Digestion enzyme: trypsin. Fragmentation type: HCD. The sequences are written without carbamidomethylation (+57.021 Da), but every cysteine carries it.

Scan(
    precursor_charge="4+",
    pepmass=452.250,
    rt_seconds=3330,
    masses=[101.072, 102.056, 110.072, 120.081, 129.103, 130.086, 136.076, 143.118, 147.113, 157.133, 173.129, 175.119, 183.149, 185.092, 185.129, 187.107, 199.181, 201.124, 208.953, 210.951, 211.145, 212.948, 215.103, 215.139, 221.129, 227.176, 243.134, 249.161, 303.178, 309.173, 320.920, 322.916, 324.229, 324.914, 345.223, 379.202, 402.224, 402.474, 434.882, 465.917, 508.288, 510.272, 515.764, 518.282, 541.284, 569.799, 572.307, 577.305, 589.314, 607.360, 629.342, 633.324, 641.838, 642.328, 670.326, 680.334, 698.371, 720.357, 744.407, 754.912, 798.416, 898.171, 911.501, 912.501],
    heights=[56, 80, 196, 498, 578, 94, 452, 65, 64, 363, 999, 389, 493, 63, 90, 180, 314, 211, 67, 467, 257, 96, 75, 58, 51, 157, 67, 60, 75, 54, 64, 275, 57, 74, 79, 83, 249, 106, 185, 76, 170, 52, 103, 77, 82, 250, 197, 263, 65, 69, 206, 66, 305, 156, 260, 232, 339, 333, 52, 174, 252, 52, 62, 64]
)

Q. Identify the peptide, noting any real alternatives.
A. SLPLLENQIKETHQR
Estimated confidence: 0.90

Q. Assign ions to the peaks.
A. 101.072 (imm(Q)), 102.056 (imm(E)), 110.072 (imm(H)), 173.129 (a2), 175.119 (y1), 201.124 (b2), 303.178 (y2), 324.229 (int(LPL)), 402.224 (y13^4+), 402.474 (y13^4+ M+1), 465.917 (y11^3+), 541.284 (y4), 577.305 (y9^2+), 670.326 (y5), 698.371 (y11^2+), 754.912 (y12^2+), 798.416 (y6), 911.501 (y7), 912.501 (y7 M+1)